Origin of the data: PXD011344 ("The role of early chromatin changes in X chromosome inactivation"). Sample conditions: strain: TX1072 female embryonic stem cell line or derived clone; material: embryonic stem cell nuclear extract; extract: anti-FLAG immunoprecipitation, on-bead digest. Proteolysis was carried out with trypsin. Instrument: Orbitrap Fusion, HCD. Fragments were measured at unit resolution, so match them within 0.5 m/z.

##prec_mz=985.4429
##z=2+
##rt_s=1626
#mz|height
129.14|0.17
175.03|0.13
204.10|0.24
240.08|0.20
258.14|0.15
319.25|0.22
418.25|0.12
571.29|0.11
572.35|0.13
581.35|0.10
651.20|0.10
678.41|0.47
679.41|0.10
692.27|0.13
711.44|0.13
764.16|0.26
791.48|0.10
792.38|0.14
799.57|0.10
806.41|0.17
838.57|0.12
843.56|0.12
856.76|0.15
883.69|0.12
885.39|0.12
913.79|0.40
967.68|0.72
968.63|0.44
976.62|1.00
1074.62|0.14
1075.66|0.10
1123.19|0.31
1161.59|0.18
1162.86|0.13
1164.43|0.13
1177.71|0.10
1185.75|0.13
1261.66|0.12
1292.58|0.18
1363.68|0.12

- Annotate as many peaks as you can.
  {"129.14": "y1-H2O", "204.10": "y2", "240.08": "b2-H2O", "258.14": "b2", "319.25": "y3", "418.25": "y4", "572.35": "y10-H2O^2+", "581.35": "y5", "678.41": "y6", "679.41": "y6 isotope", "692.27": "b6-H2O", "764.16": "y13^2+", "791.48": "b7-H2O", "792.38": "b7-NH3", "806.41": "y7", "976.62": "p-H2O^2+", "1074.62": "y9", "1075.66": "y9 isotope", "1161.59": "y10", "1164.43": "b10", "1292.58": "b11", "1363.68": "y12"}

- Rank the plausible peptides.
  * EQADYCVSHMKPYVDGK 0.99

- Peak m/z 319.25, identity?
  Ion: y3. m/z: 319.25. Corresponds to the last 3 residues (DGK), charge 1+.